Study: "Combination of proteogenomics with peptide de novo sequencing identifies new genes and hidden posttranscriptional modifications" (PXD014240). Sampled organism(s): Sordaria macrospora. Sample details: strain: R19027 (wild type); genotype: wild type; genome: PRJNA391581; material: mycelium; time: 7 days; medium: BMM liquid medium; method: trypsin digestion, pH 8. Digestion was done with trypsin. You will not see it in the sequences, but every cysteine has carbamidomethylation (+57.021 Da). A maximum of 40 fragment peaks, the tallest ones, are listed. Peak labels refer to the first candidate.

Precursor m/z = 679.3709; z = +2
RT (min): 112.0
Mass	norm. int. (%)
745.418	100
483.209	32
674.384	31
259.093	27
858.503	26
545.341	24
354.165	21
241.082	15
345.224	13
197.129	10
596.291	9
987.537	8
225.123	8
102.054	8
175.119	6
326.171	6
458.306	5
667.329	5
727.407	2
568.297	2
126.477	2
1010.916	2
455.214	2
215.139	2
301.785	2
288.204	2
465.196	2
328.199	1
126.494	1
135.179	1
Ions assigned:
- 102.054: immonium E
- 175.119: y1
- 225.123: b2-NH3
- 241.082: EE-H2O internal
- 259.093: EE internal
- 288.204: y2
- 328.199: y3-NH3
- 345.224: y3
- 354.165: b3-NH3
- 458.306: y4
- 483.209: b4-NH3
- 545.341: y5
- 596.291: b5-NH3
- 667.329: b6-NH3
- 674.384: y6
- 727.407: y7-H2O
- 745.418: y7
- 858.503: y8
- 987.537: y9
ID: QLEEIAESLGLR [very strong, 99%]
Elemental formula: C58H100N16O21 | Share of listed intensity explained: 92% | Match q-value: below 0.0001 | Taxon: Sordaria macrospora | Order taken from the database: Q1-E3